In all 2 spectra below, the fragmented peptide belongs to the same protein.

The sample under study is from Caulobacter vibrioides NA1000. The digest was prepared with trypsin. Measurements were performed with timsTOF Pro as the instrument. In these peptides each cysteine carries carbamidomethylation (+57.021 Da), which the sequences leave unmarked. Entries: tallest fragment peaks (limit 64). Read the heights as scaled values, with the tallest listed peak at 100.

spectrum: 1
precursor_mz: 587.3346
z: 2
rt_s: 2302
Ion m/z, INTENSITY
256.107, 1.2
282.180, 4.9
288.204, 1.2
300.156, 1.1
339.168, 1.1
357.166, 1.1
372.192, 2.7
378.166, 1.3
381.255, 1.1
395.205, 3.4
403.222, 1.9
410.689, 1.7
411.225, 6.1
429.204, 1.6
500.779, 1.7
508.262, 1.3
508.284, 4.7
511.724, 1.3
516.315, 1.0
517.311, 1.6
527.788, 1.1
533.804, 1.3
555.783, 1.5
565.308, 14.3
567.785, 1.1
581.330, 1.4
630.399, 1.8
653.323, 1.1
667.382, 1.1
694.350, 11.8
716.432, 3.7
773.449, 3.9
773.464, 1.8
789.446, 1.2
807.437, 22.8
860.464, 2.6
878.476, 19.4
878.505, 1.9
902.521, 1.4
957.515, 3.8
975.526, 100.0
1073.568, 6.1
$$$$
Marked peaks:
  395.21 y3 +GYR
  508.28 y4 +L
  565.31 y5 +G
  694.35 y6 +E
  807.44 y7 +L
  878.48 y8 +A
  975.53 y9 +P
  339.17 y6-17(2+)
  860.46 y8-18
  957.52 y9-18
  282.18 int. PAL
  300.16 int. LEG
  411.23 int. PALE
  581.33 int. PALEGL
Suggested sequence: VVPALEGLGYR
Probability: 99%

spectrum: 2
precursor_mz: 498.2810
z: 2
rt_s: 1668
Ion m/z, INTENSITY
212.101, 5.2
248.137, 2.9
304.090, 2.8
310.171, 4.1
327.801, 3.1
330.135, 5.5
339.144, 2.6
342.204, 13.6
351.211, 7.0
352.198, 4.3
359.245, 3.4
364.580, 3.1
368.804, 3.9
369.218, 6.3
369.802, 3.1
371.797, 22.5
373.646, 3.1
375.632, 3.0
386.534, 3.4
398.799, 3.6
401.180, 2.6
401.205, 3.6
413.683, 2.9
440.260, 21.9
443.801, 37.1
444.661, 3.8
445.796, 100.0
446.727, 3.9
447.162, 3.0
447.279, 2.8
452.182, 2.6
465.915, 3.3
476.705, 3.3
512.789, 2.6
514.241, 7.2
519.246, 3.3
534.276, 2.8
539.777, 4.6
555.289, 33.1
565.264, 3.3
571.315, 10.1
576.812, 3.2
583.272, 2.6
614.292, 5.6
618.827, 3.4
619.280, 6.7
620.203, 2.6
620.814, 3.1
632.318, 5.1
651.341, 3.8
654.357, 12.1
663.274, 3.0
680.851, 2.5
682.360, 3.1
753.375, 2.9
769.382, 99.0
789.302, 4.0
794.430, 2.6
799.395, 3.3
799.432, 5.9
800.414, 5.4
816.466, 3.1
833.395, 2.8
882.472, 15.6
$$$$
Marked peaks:
  369.22 y3 +PPR
  440.26 y4 +A
  555.29 y5 +D
  654.36 y6 +V
  769.38 y7 +D
  882.47 y8 +L
  342.20 b3 +LLD
  352.20 y3-17
Suggested sequence: LLDVDAPPR
Probability: 99%

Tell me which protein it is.
Sphingosine kinase/diacylglycerol kinase-related protein (CCNA_01218, A0A0H3C600).

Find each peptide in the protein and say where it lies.
LLDVDAPPR (258-266), VVPALEGLGYR (280-290).

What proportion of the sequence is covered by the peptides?
20 of 330 residues covered (6%).